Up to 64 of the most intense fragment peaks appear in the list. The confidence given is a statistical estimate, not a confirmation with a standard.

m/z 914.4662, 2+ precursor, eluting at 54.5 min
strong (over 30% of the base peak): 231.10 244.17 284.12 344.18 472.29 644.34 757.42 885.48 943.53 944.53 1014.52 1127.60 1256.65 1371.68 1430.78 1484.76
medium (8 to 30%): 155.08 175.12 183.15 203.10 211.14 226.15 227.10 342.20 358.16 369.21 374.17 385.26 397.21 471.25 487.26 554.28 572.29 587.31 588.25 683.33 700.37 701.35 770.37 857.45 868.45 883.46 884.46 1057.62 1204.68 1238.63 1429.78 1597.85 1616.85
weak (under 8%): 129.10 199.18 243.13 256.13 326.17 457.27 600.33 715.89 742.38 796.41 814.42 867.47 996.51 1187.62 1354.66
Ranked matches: {"TELLDELEQLGDSPIR": "99%"}
Modifications: none | Chemical formula: C78H130N20O30 | Precursor error: -4.6 ppm | Explained intensity: 66% | Cleavages seen: 13 of 15 | Precursor neutral mass: 1826.918 Da | Residues whose order the peaks leave open: T1-E2, P14-I15
Identified fragments: y1 at 175.12; y3 at 385.26; y4 at 472.29; y5 at 587.31; y6 at 644.34; y7 at 757.42; y8 at 885.48; y9 at 1014.52; y10 at 1127.60; y11 at 1256.65; y12 at 1371.68; y13 at 1484.76; y14 at 1597.85; b2 at 231.10; b3 at 344.18; b4 at 457.27; b5 at 572.29; b7 at 814.42; y8-H2O at 867.47; y8-NH3 at 868.45; y9-H2O at 996.51; y11-H2O at 1238.63; b3-H2O at 326.17; b5-H2O at 554.28; b6-H2O at 683.33; b7-H2O at 796.41; a2 at 203.10; internal-PI-CO at 183.15; internal-PI at 211.14; internal-EL at 243.13; internal-LLD at 342.20; internal-LDE at 358.16; internal-ELLD at 471.25

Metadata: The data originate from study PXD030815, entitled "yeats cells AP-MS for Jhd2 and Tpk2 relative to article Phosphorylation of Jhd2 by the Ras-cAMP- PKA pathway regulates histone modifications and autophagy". The sample under study is from Saccharomyces cerevisiae. The sample: material: affinity-purified protein complexes from cell lysate; medium: YPD rich medium; time: grown to OD600 1.0; extract: anti-FLAG or IgG bead affinity purification, on-bead trypsin digest. Proteolysis: trypsin. The fragmentation method was HCD, and the measurements were made on Q Exactive HF.